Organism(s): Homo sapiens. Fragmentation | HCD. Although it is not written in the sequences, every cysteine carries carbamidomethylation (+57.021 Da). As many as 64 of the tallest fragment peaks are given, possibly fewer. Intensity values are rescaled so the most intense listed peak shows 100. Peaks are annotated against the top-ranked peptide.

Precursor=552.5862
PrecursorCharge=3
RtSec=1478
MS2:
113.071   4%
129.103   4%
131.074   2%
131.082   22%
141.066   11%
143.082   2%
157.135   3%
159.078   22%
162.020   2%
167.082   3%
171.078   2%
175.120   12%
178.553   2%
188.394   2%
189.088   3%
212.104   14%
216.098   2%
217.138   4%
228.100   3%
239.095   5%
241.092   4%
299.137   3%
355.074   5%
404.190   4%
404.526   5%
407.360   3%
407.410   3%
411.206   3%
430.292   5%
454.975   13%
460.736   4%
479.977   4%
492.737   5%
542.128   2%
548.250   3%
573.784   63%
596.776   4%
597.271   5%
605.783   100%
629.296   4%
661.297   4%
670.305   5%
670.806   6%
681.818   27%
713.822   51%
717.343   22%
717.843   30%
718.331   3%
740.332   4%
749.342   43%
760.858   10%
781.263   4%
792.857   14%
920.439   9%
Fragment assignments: {"605.783": "y9++", "573.784": "y9-CH4SO++", "713.822": "y11++", "749.342": "y12++", "717.843": "y12-CH4SO++ isotope", "681.818": "y11-CH4SO++", "717.343": "y12-CH4SO++", "159.078": "b2+", "131.082": "a2+", "212.104": "b3-H2O+", "792.857": "y13++", "175.120": "y1+", "141.066": "b2-H2O+", "760.858": "y13-CH4SO++", "670.806": "y10++ isotope", "597.271": "y9-NH3++", "430.292": "y3+", "492.737": "y7++", "670.305": "y10++", "460.736": "y7-CH4SO++", "596.776": "y9-H2O++", "661.297": "y10-H2O++", "740.332": "y12-H2O++", "299.137": "b4-H2O+", "411.206": "y6++", "548.250": "y8-H2O++"}
Assignment: ASASEPEYM[+15.9949]EDVRR
Reliability: confident, 99%
Not ruled out: none
Modifications: oxidation on M9
Formula: C67H106N20O27S
Share of listed intensity explained: 82%
Backbone bonds with an ion: 9 of 13
Species: Homo sapiens
Neutral mass: 1654.737 Da
Order not fixed by the main ion series: P6-E7, M9-D11, V12-R13